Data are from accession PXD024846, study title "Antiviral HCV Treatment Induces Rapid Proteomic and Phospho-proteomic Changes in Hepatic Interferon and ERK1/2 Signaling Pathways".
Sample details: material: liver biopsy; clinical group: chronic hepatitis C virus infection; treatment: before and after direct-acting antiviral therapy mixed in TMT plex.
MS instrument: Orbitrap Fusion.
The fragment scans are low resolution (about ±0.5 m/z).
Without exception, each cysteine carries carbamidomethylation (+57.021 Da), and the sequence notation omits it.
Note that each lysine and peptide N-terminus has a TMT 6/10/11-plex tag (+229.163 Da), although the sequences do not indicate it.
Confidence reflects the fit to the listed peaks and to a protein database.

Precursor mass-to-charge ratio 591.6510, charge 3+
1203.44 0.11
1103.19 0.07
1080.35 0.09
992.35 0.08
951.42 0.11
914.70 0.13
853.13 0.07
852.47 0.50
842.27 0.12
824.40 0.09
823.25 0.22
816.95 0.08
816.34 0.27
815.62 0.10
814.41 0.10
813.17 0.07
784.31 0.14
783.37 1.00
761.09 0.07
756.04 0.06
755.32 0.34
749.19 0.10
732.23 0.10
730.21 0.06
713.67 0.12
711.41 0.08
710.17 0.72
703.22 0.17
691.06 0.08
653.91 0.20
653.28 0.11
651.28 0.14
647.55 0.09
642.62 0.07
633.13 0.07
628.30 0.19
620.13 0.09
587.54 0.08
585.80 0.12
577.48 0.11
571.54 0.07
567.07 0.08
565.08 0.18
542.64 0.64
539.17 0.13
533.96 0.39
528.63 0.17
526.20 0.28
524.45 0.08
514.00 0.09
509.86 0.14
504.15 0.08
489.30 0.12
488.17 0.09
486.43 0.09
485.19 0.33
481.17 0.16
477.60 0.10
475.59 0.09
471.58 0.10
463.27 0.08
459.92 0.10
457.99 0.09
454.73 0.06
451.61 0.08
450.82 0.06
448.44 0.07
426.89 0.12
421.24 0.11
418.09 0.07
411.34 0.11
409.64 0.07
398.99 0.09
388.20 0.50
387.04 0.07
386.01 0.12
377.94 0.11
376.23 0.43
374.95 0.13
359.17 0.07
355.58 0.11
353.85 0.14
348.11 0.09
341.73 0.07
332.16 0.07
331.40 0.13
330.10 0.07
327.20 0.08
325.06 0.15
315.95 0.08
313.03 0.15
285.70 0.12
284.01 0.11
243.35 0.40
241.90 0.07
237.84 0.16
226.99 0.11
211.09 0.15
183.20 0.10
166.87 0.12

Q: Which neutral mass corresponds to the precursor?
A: From (m/z − 1.00728) × 3 we get 1771.931 Da.

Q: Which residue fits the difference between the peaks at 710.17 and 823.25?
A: Subtraction gives 113.08, which matches the residue mass of leucine or isoleucine (L/I) (113.08).

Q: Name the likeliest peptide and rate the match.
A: SAPPQLPS(ph)FYK
Certainty: 99%

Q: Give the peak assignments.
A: b3++ 243.35, b5++ 355.58, y1-NH3+ 359.17, y1+ 376.23, b2+ 388.20, y5++ 475.59, b3+ 485.19, y2+ 539.17, precursor-H2O+++ 585.80, b5+ 710.17, y4-H3PO4+ 755.32, b6+ 823.25, b6+ isotope 824.40, y4+ 853.13

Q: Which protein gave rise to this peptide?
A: ATP-dependent RNA helicase DDX42 (DDX42, Q86XP3), residues 51 to 61.

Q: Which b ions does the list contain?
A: b2, b3, b5 and b6.